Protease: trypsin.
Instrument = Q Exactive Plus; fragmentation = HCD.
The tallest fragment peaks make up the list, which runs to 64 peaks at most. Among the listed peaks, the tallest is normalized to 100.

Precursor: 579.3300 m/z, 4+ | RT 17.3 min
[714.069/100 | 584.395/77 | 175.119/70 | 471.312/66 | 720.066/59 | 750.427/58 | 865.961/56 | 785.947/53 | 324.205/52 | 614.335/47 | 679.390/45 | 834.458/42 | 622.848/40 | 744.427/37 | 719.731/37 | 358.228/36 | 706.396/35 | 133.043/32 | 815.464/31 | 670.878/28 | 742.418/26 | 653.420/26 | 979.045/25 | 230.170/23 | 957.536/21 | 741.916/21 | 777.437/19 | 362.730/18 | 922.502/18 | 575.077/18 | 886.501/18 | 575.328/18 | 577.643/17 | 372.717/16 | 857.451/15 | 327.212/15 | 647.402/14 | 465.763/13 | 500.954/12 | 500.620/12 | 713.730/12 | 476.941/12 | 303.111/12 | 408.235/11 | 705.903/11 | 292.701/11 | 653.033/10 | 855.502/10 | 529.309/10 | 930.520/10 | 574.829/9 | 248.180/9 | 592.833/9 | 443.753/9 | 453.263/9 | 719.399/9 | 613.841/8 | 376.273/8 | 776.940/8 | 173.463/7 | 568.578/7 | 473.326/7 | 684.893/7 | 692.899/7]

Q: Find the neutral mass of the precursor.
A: Neutral mass = 4 × (m/z − 1.00728) = 2313.291 Da.

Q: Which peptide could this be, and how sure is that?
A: [TMT6plex]-QLLC[Carbamidomethyl]AAAIGTRPADK[TMT6plex]DR
Chance of being right: 0.99

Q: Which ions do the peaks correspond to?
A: 133.043: immonium C(cam), 175.119: y1, 230.170: cleaved tag, 303.111: int. C[Carbamidomethyl]AA, 324.205: y3^2+, 358.228: b1, 372.717: y4-H2O^2+, 408.235: y5-H2O^2+, 453.263: y10^3+, 465.763: y6^2+, 471.312: b2, 476.941: y11^3+, 500.620: y12^3+, 500.954: y12^3+ isotope, 574.829: precursor-H2O^4+, 575.077: precursor-NH3^4+, 575.328: precursor-NH3^4+ isotope, 577.643: y14^3+, 584.395: b3, 613.841: y9-H2O^2+, 614.335: y9-NH3^2+, 622.848: y9^2+, 647.402: y3, 653.033: y16^3+, 670.878: y10-NH3^2+, 679.390: y10^2+, 692.899: b11^2+, 705.903: y11-H2O^2+, 706.396: y11-NH3^2+, 714.069: b16^3+, 741.916: y12-NH3^2+, 742.418: y12-NH3^2+ isotope, 744.427: b4, 750.427: y12^2+, 776.940: b13^2+, 777.437: y13-NH3^2+, 785.947: y13^2+, 815.464: b5, 834.458: b14^2+, 857.451: y14-NH3^2+, 865.961: y14^2+, 886.501: b6, 922.502: y15^2+, 930.520: y6, 957.536: b7, 979.045: y16^2+